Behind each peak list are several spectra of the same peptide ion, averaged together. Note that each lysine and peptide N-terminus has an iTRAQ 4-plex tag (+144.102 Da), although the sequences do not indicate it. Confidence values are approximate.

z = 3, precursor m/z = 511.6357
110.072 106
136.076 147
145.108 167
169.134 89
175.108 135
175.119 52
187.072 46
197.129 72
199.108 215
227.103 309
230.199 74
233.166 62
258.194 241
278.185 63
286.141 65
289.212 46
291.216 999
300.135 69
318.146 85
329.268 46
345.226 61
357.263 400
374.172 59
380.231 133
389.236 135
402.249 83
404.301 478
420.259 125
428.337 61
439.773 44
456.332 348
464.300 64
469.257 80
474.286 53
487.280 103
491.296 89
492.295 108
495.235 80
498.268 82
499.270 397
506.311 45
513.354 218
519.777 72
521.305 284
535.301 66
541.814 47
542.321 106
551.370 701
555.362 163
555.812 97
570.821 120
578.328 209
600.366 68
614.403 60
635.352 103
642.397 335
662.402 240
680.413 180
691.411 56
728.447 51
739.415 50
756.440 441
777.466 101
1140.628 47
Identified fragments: 291.216 y1; 404.301 y2; 551.370 y3; 680.413 y4; 777.466 y5; 389.236 y5²⁺; 258.194 b1; 357.263 b2; 456.332 b3; 513.354 b4; 642.397 b5; 756.440 b6; 662.402 y4-H2O; 380.231 y5-H2O²⁺; 739.415 b6-NH3; 230.199 a1; 329.268 a2; 428.337 a3; 614.403 a5; 728.447 a6; 187.072 internal GE; 199.108 internal PE-CO; 227.103 internal PE; 286.141 internal VGE; 374.172 internal PEF; 145.108 tag ion
Call: LVVGENPEFIK
Confidence: 99%
PTMs: only the fixed ones | Share of listed intensity explained: 62%

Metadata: The sample was taken from Plasmodium falciparum. Tandem mass spectra were obtained by HCD.